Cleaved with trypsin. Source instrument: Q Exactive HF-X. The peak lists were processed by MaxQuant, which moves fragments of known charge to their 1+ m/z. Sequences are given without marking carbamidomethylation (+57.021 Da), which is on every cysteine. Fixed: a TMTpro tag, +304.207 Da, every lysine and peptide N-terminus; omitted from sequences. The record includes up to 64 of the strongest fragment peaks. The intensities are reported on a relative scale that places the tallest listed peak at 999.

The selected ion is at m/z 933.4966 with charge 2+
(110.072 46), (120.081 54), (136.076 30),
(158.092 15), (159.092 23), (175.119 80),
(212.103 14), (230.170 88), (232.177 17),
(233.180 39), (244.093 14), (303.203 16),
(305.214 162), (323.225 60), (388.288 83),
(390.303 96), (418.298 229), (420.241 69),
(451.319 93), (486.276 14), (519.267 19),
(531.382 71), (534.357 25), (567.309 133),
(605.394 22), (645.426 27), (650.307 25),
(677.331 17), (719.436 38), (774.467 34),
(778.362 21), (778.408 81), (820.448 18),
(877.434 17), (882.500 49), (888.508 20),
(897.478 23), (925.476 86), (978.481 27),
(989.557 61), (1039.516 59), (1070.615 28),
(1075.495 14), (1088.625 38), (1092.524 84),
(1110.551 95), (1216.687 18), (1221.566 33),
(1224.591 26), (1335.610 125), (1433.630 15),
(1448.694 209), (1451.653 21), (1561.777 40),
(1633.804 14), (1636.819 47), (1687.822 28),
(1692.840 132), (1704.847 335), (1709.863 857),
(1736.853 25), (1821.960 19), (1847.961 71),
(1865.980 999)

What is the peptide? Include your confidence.
1) IINENTVQMSWAR	0.99

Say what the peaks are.
y1-NH3 158.09 | W immonium 159.09 | y1 175.12 | whole tag 305.21 | a1 390.30 | b1 418.30 | y4 519.27 | b2 531.38 | b3 645.43 | y5 650.31 | b4 774.47 | y6 778.36 | y7 877.43 | b5 888.51 | y8 978.48 | b6 989.56 | b7-H2O 1070.62 | y9-NH3 1075.50 | b7 1088.63 | y9 1092.52 | b8 1216.69 | y10 1221.57 | y11 1335.61 | y12 1448.69 | precursor 1865.98

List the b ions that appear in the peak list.
b1, b2, b3, b4, b5, b6, b7 and b8.

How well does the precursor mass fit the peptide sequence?
The calculated m/z equals 933.4968; accordingly, the error equals -0.2 ppm.